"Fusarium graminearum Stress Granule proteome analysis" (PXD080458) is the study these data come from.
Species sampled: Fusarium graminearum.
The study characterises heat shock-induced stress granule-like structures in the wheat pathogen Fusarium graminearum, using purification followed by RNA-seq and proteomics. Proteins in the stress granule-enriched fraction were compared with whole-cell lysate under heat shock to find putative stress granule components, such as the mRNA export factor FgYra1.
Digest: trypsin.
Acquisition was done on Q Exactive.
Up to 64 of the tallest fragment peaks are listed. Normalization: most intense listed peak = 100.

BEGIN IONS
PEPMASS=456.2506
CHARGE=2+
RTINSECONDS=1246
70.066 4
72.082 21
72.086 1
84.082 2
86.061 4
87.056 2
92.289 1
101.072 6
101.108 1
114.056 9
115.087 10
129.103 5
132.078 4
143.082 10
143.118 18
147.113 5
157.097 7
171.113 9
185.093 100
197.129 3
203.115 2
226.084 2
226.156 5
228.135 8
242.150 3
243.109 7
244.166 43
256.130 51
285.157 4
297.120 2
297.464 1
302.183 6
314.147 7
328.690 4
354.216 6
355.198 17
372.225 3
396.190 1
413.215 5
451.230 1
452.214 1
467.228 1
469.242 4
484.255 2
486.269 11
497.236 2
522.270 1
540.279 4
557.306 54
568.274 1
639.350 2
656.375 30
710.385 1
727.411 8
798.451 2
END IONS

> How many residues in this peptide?
9 residues in total.

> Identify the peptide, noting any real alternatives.
[Acetyl]-AAAVANQPK
How sure: almost certain
Not ruled out: none close

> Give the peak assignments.
imm P at 70.066, imm V at 72.082, imm K-17 at 84.082, a1 at 86.061, imm N at 87.056, imm Q at 101.072, imm K at 101.108, b1 at 114.056, internal AA-28 at 115.087, y1-18 at 129.103, internal AA at 143.082, internal AV-28 at 143.118, y1 at 147.113, a2 at 157.097, internal AV at 171.113, b2 at 185.093, y2-18 at 226.156, a3 at 228.135, internal AAV at 242.150, internal NQ at 243.109, y2 at 244.166, b3 at 256.130, internal VAN at 285.157, internal ANQ at 314.147, y6(2+) at 328.690, y3-18 at 354.216, b4 at 355.198, y3 at 372.225, internal VANQ at 413.215, y4-17 at 469.242, y4 at 486.269, b6-18 at 522.270, b6 at 540.279, y5 at 557.306, y6-17 at 639.350, y6 at 656.375, y7-17 at 710.385, y7 at 727.411, y8 at 798.451

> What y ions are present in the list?
y1, y2, y3, y4, y5, y6, y7 and y8.

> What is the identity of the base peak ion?
m/z 185.093 is b2: the first 2 residues (AA), charge 1+.